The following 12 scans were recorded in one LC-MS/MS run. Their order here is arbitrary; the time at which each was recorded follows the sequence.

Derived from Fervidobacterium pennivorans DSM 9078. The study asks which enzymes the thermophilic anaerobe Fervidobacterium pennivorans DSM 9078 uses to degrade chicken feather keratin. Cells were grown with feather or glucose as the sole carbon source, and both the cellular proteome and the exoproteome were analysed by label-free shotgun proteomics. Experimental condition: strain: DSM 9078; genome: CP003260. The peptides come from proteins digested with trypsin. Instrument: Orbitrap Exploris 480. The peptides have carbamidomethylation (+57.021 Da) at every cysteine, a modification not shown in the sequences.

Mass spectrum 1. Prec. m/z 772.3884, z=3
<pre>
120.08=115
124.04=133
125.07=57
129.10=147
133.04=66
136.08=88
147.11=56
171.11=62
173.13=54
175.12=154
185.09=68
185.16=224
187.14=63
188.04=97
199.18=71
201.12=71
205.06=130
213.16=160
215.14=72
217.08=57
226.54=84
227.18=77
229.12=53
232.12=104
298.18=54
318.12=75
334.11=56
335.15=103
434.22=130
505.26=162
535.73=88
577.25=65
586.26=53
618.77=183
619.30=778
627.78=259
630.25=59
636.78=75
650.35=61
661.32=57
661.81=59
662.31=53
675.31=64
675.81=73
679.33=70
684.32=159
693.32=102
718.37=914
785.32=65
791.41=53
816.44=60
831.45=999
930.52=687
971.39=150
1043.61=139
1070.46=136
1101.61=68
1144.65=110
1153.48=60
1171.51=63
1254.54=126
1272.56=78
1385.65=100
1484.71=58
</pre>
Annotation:
831.45  y7
718.37  y6
619.30  y5
930.52  y8
627.78  b13-H2O²⁺
185.16  int(LV-CO)
505.26  y4
213.16  int(LV)
684.32  b14-H2O²⁺
175.12  y1
971.39  b10
1043.61  y9
1070.46  b11
434.22  y3
205.06  b2
1254.54  b13-H2O
1144.65  y10
335.15  y2
693.32  b14²⁺
1385.65  b14
535.73  b11²⁺
1272.56  b13
318.12  y2-NH3
636.78  b13²⁺
215.14  int(TL)
201.12  int(VT)
133.04  C(cam) immonium
577.25  b12-H2O²⁺
785.32  b8
1171.51  b12
187.14  int(TL-CO)
171.11  int(IG)
1153.48  b12-H2O
1484.71  b15
217.08  int(ES)
334.11  b3
173.13  int(VT-CO)
229.12  int(EV)
586.26  b12²⁺
Proposed sequence: GM[Oxidation]ESGGHIGEVTTLVLVNAVCR
Estimated probability: 0.99
tR = 77.7 min

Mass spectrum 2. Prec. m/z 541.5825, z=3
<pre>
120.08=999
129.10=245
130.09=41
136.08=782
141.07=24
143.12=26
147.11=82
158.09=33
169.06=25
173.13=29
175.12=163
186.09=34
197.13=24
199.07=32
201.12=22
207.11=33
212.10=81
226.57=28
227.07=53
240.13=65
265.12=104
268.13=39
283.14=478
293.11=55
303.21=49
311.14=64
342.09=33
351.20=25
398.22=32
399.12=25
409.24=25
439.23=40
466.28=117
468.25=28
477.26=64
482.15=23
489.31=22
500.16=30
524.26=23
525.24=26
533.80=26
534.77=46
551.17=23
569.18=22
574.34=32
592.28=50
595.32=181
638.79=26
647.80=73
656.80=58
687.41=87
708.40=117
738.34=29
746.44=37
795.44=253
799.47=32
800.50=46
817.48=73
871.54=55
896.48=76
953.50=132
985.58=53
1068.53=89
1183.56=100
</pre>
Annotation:
120.08  F immonium
136.08  Y immonium
283.14  a2
795.44  y6
595.32  y4
175.12  y1
953.50  y8
708.40  y5
466.28  y3
265.12  int(YE-CO)
1183.56  y10
1068.53  y9
896.48  y7
647.80  y11-H2O²⁺
477.26  y8²⁺
311.14  b2
656.80  y11²⁺
293.11  int(YE)
592.28  y10²⁺
303.21  y2
534.77  y9²⁺
158.09  y1-NH3
398.22  y6²⁺
173.13  int(SL-CO)
738.34  y12²⁺
468.25  y8-H2O²⁺
201.12  int(SL)
Proposed sequence: FYEDDGTSLEYKR
Estimated probability: 0.99
tR = 39.3 min

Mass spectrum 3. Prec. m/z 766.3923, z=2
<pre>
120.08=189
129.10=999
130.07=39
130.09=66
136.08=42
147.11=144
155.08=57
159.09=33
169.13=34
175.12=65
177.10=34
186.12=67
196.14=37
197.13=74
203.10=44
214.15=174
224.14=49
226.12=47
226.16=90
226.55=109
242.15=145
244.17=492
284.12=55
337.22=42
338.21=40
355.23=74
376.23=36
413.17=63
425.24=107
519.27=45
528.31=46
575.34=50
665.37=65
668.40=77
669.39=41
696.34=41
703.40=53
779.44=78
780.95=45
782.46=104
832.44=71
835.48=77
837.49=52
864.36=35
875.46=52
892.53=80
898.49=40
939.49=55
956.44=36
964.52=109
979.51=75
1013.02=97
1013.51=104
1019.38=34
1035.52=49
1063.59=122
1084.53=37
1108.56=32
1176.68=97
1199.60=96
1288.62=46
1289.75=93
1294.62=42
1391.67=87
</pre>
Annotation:
129.10  y1-H2O
244.17  y2
120.08  F immonium
147.11  y1
425.24  int(PVID)
1013.51  y9
1199.60  y10
226.16  y2-H2O
668.40  y6
130.09  y1-NH3
1288.62  b11
519.27  b4
898.49  y8
177.10  a2
159.09  W immonium
Proposed sequence: GFKWDTEPVIDPK
Estimated probability: 0.99
tR = 62.7 min

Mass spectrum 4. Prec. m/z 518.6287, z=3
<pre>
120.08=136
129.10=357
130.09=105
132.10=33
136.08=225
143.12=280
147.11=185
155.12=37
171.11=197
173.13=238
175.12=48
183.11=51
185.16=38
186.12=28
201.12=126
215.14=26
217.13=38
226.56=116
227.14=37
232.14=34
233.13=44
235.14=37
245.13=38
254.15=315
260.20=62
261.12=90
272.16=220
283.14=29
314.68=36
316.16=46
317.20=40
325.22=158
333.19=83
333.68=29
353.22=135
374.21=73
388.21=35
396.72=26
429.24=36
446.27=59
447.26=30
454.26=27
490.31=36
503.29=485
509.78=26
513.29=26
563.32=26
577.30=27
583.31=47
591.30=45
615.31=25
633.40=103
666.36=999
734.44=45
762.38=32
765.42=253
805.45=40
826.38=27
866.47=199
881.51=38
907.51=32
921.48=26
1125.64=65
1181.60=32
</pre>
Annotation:
129.10  y1-H2O
136.08  Y immonium
147.11  y1
120.08  F immonium
130.09  y1-NH3
633.40  y5
1125.64  y9
260.20  y2
591.30  b10²⁺
734.44  y6
317.20  y5²⁺
881.51  y7
429.24  b4
1181.60  b10
283.14  b3-H2O
563.32  y9²⁺
509.78  b9²⁺
921.48  b8
Proposed sequence: KDGKPFFTPYIIK
Estimated probability: 0.99
tR = 57.1 min

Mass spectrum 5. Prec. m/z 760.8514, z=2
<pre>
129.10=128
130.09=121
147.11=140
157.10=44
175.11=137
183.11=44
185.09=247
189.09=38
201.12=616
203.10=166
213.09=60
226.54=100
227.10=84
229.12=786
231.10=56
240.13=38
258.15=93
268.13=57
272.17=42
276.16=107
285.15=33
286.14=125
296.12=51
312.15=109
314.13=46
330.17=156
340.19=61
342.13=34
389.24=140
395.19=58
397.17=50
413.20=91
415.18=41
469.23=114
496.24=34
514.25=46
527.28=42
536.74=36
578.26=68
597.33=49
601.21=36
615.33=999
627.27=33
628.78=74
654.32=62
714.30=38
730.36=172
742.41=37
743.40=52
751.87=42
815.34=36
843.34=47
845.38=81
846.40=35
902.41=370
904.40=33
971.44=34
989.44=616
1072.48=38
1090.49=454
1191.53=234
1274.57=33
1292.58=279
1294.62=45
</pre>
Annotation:
615.33  y5
229.12  b2
201.12  a2
989.44  y9
1090.49  y10
902.41  y8
1292.58  y12
185.09  int(DP-CO)
1191.53  y11
730.36  y6
203.10  int(TT)
330.17  b3
389.24  y3
147.11  y1
129.10  y1-H2O
130.09  y1-NH3
469.23  int(PELE)
312.15  b3-H2O
276.16  y2
258.15  y2-H2O
413.20  b4-H2O
227.10  int(PE)
845.38  y7
340.19  int(PEL)
213.09  int(DP)
231.10  int(ET)
597.33  y5-H2O
514.25  b5-H2O
1072.48  y10-H2O
189.09  int(TS)
536.74  y10-H2O²⁺
971.44  y9-H2O
342.13  int(DPE)
1274.57  y12-H2O
Proposed sequence: VETTTSGDDPELEK
Estimated probability: 0.99
tR = 26.0 min

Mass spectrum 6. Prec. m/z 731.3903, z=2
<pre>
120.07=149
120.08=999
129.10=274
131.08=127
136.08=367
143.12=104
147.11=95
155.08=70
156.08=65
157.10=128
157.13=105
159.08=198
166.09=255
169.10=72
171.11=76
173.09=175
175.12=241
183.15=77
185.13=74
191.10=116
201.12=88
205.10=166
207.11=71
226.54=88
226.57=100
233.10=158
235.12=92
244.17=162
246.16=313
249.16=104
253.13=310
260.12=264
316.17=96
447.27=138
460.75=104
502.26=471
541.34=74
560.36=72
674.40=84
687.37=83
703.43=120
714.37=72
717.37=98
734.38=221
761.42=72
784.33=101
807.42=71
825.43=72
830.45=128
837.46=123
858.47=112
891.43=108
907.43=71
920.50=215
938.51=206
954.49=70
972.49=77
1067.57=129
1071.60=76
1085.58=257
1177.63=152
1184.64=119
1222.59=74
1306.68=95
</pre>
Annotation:
120.08  F immonium
136.08  Y immonium
260.12  y3-H2O
1085.58  b9
920.50  b8-H2O
938.51  b8
173.09  y2-H2O
120.07  y1
447.27  b4
1067.57  b9-H2O
837.46  b7
1184.64  b10
191.10  y2
460.75  b8-H2O²⁺
674.40  b6
183.15  a2
560.36  b5
Proposed sequence: LPVHINYTFVSAT
Estimated probability: 0.99
tR = 75.8 min

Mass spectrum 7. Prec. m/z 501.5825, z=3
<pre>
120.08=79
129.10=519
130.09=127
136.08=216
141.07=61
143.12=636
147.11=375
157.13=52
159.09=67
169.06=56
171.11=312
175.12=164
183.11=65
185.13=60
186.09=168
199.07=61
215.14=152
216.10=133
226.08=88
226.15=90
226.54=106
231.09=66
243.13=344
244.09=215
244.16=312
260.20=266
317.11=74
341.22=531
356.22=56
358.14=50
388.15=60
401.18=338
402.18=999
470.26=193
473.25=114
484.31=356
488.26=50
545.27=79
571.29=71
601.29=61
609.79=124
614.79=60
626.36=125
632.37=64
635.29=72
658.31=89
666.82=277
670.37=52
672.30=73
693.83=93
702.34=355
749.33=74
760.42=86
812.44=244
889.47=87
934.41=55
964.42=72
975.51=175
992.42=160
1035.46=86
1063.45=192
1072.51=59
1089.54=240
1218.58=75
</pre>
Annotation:
143.12  a2
341.22  y3
129.10  y1-H2O
147.11  y1
702.34  y11²⁺
171.11  b2
244.16  y2
666.82  y10²⁺
812.44  y6
1089.54  y8
136.08  Y immonium
244.09  int(NE)
470.26  y4
975.51  y7
186.09  int(AN)
216.10  int(NE-CO)
130.09  y1-NH3
626.36  y5
609.79  y9²⁺
693.83  y11-NH3²⁺
226.15  y2-H2O
658.31  y10-NH3²⁺
226.08  int(NE-H2O)
545.27  y8²⁺
1218.58  y9
635.29  int(YWRE)
159.09  W immonium
601.29  y9-NH3²⁺
1072.51  y8-NH3
Proposed sequence: VANENYWREPPK
Estimated probability: 0.99
tR = 30.9 min

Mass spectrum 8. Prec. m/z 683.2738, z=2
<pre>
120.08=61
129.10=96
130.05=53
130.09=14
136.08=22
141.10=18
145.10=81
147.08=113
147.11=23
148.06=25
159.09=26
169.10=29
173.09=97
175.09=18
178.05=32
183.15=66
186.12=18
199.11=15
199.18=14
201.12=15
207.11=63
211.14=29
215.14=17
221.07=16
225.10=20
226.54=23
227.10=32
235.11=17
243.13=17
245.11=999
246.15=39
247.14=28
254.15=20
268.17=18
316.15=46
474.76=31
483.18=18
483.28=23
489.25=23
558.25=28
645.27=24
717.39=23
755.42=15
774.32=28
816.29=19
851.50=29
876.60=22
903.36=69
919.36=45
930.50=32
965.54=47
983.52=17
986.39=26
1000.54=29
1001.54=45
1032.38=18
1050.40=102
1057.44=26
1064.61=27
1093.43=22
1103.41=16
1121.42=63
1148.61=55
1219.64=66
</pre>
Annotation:
245.11  y2
1050.40  b8
903.36  b7
207.11  a2
120.08  F immonium
130.05  y1-H2O
316.15  y3
227.10  y2-H2O
169.10  int(AP)
774.32  b6
558.25  b4
1057.44  b9-CH4SO
986.39  b8-CH4SO
159.09  W immonium
148.06  y1
645.27  b5
225.10  int(HS)
141.10  int(AP-CO)
483.18  int(HSEE)
1032.38  b8-H2O
235.11  b2
1103.41  b9-H2O
Proposed sequence: SFWHSEEM[Oxidation]APE
Estimated probability: 0.99
tR = 57.8 min

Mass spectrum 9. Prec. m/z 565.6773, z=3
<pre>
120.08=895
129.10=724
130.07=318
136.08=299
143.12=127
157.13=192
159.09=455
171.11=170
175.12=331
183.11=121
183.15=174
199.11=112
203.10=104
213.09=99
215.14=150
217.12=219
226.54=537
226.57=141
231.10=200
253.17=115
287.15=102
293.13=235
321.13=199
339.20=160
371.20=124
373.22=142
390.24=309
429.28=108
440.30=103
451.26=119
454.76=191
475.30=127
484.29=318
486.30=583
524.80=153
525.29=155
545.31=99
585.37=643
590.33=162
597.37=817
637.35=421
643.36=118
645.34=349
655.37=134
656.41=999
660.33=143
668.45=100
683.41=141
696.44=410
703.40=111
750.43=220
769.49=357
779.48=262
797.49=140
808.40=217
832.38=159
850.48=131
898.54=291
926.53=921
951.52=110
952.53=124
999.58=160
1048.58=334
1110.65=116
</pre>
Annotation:
656.41  y6
926.53  b8
120.08  b2-NH3²⁺
597.37  b5
585.37  y5
486.30  y4
696.44  b6
769.49  y7
484.29  b4
390.24  b7-H2O²⁺
898.54  y8
779.48  b7-H2O
217.12  y2
454.76  b8-H2O²⁺
171.11  int(AV)
999.58  y9
373.22  y3
797.49  b7
143.12  int(AV-CO)
371.20  b3
1110.65  b10
199.11  y2-H2O
440.30  int(AVIR)
668.45  a6
Proposed sequence: RVDLIVTELAVIRPT
Estimated probability: 0.99
tR = 85.3 min

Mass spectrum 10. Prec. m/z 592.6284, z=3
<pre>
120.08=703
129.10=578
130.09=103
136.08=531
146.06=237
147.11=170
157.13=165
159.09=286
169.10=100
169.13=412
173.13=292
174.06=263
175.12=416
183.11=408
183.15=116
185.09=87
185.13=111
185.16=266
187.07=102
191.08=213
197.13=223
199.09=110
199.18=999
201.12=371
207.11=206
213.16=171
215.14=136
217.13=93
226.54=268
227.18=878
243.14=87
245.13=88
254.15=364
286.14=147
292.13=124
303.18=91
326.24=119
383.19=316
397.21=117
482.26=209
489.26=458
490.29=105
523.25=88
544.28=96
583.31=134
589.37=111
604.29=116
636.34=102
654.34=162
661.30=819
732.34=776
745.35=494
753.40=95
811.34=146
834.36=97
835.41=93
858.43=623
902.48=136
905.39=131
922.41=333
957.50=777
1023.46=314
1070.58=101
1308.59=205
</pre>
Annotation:
661.30  y5
732.34  y6
489.26  y3
175.12  y1
183.11  b2-H2O
201.12  b2
254.15  b3-H2O
922.41  y7
383.19  int(PVGE)
1023.46  y8
173.13  a2
159.09  W immonium
482.26  int(PVGEV)
1308.59  y11
654.34  b7
583.31  int(PVGEVT)
905.39  y7-NH3
604.29  y4
636.34  b7-H2O
753.40  b8
303.18  y2
245.13  y3²⁺
Proposed sequence: LSAPVGEVTW[Trp->Kynurenin]AGDWQR
Estimated probability: 0.90
tR = 76.1 min

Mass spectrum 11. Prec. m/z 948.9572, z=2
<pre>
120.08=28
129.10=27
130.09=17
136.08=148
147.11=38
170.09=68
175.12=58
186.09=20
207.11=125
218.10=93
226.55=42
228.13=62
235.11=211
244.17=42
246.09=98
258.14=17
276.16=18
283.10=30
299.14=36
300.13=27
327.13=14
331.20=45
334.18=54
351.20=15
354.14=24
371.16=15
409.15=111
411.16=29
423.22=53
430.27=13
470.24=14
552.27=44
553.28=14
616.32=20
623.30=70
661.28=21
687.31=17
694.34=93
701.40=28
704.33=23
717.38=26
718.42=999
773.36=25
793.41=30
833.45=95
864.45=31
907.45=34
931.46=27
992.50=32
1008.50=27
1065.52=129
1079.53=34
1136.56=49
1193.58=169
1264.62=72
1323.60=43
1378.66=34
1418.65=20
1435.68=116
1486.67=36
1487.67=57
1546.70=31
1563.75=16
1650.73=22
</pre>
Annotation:
235.11  b2
1193.58  y12
1065.52  y10
207.11  a2
1435.68  y15
694.34  y6
1264.62  y13
623.30  y5
334.18  b3
423.22  y3
1136.56  y11
552.27  y4
147.11  y1
907.45  y8
1378.66  y14
1546.70  y16-NH3
793.41  y7
120.08  F immonium
1008.50  y9
129.10  y1-H2O
300.13  int(QGN)
773.36  y16-H2O²⁺
704.33  b7
186.09  int(GAG)
1418.65  y15-NH3
276.16  y2
130.09  y1-NH3
687.31  b7-NH3
258.14  y2-H2O
1563.75  y16
371.16  int(QGNA)
Proposed sequence: SFVQGNAGAGTNVAAEFEK
Estimated probability: 0.99
tR = 61.9 min

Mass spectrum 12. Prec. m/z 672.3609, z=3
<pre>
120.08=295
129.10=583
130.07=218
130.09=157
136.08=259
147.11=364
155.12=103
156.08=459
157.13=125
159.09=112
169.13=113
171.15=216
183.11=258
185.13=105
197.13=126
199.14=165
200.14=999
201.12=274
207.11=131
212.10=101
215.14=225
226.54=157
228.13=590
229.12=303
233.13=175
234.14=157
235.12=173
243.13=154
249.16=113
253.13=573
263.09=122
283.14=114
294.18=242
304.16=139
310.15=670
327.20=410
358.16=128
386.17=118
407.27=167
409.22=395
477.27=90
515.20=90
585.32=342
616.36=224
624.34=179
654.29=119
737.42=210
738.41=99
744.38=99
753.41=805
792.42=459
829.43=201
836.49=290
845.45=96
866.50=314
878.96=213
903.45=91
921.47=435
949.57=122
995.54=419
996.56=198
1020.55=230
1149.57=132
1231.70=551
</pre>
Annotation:
753.41  b7
129.10  y1-H2O
792.42  y7
921.47  y8
995.54  b9
327.20  int(NVI)
147.11  y1
585.32  b5
866.50  b8
120.08  F immonium
294.18  y2
407.27  y3
130.09  y1-NH3
1149.57  y10
386.17  int(GDNV)
903.45  y8-H2O
Proposed sequence: KEVIDPAIEVEGDNVIFK
Estimated probability: 0.99
tR = 75.1 min